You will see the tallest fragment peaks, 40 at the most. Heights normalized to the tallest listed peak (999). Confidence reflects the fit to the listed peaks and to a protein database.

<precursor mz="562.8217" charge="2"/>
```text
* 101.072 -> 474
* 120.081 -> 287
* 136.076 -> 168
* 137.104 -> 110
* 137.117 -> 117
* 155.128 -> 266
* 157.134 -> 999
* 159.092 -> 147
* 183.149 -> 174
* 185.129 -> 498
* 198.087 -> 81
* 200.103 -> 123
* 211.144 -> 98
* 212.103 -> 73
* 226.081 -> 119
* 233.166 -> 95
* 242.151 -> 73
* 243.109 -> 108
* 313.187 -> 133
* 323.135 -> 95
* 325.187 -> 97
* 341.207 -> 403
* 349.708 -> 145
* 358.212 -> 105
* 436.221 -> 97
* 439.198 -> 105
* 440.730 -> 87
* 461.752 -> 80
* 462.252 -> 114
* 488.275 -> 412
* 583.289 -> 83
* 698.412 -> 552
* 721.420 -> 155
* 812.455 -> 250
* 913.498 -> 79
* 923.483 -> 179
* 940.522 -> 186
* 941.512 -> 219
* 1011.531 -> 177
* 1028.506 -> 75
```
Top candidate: LAQNPLFWK[Label:13C(6)15N(2)]
ID confidence: 0.99
Modified residues: a heavy SILAC label on K9
Chemical formula: C49[13C]6H81N11[15N]2O12
Share of listed intensity explained: 76%
Backbone bonds with an ion: 6 of 8
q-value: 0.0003
Protein: Protein Hikeshi (HIKESHI, Q53FT3)
Taxon: Homo sapiens
Measured neutral mass: 1123.629 Da
Peak annotations: 157.134 = a2, 698.412 = y5, 185.129 = b2, 101.072 = Q immonium, 488.275 = y3, 341.207 = y2, 120.081 = F immonium, 155.128 = y1, 812.455 = y6, 940.522 = y7, 923.483 = y7-NH3, 183.149 = internal PL-CO, 159.092 = W immonium, 349.708 = y5++, 313.187 = b3, 200.103 = internal AQ, 137.117 = y1-H2O, 462.252 = y7-NH3++, 243.109 = internal QN, 358.212 = internal PLF, 211.144 = internal PL, 325.187 = internal NPL, 212.103 = internal NP

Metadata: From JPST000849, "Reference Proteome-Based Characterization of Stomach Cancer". Biological source: Homo sapiens. Cleaved with trypsin. Mass spectrometer: Q Exactive. Fragmentation method: HCD.